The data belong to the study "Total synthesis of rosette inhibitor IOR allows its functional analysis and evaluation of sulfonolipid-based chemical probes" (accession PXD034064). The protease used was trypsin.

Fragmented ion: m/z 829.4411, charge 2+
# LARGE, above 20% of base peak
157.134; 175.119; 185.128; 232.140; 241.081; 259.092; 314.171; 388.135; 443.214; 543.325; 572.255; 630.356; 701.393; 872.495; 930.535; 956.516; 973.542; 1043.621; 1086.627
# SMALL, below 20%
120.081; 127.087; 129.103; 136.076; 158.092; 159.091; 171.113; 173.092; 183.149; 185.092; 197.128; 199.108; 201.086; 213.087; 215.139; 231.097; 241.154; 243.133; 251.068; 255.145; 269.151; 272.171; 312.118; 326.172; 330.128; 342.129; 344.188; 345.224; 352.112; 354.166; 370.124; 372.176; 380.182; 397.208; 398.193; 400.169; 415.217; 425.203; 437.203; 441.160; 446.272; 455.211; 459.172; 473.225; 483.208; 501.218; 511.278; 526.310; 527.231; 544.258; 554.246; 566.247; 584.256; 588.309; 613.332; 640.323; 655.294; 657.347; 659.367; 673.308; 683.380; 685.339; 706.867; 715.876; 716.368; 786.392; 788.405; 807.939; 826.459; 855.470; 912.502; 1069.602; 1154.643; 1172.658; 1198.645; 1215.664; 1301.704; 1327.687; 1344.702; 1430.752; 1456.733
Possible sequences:
1) ALEEEITK[Carbamyl]ASPTLGR	0.90
Chemical formula: C70H120N20O26
Calculated monoisotopic mass: 1656.8683 Da
Explained intensity: 74%
Backbone bonds with an ion: 13 of 14
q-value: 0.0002
Protein match: ubiquitinyl hydrolase 1 (PTSG_13270, F2URH5)
Position in protein: 275-289
Species: Salpingoeca rosetta
Residues the ladder does not order: A1-L2
Peak annotations: {"y1": 175.119, "y2": 232.140, "y3": 345.224, "y4": 446.272, "y5": 543.325, "y6": 630.356, "y7": 701.393, "y8": 872.495, "y9": 973.542, "y10": 1086.627, "y11": 1215.664, "y12": 1344.702, "b2": 185.128, "b3": 314.171, "b4": 443.214, "b5": 572.255, "b6": 685.339, "b7": 786.392, "y1-NH3": 158.092, "y6-NH3": 613.332, "y7-H2O": 683.380, "y8-NH3": 855.470, "y9-NH3": 956.516, "y10-NH3": 1069.602, "y11-NH3": 1198.645, "y12-NH3": 1327.687, "y13-NH3": 1456.733, "b4-H2O": 425.203, "b5-H2O": 554.246, "a2": 157.134, "a4": 415.217, "a5": 544.258, "a6": 657.347, "internal LG": 171.113, "internal SP": 185.092, "internal IT-H2O": 197.128, "internal PT": 199.108, "internal IT": 215.139, "internal EE-CO": 231.097, "internal EE-H2O": 241.081, "internal LE": 243.133, "internal EE": 259.092, "internal LEE-H2O": 354.166, "internal EEE-H2O": 370.124, "internal LEE": 372.176, "internal EEE": 388.135, "internal EEIT": 473.225, "internal LEEE": 501.218}